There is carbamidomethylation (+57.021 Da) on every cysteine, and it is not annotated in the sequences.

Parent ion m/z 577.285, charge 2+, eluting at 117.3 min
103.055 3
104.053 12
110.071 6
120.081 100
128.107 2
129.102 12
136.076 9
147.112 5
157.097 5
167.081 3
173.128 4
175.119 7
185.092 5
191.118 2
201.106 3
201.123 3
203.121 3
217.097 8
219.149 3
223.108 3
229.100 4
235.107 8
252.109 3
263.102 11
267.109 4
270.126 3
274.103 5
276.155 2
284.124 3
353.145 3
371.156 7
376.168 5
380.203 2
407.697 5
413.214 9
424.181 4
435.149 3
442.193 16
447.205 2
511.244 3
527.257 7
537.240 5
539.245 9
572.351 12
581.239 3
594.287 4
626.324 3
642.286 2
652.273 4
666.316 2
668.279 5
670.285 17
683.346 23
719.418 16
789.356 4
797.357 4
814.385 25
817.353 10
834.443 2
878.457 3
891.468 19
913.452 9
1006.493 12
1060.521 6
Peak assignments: 175.12 (y(1) +R), 572.35 (y(5)), 719.42 (y(6) +F), 834.44 (y(7) +D), 891.47 (y(8) +G), 1006.49 (y(9) +D), 263.10 (b(2) +FD), 435.15 (b(4) +GD), 235.11 (a(2)), 120.08 (immonium F)
Likeliest peptide: FDGDFGQIVR (very strong)
PTMs: none | Theoretical neutral mass: 1152.5564 Da | Intensity explained: 38% | Bonds covered: 6 of 9 | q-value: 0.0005 | Precursor neutral mass: 1152.555 Da

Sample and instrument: The origin of the sample is Homo sapiens. Sample details: material: brain; extract: sarkosyl-insoluble fraction; clinical group: Parkinson's disease; method: label-free LC-MS/MS, Q Exactive Plus. Digested with trypsin. Fragmentation was carried out by HCD.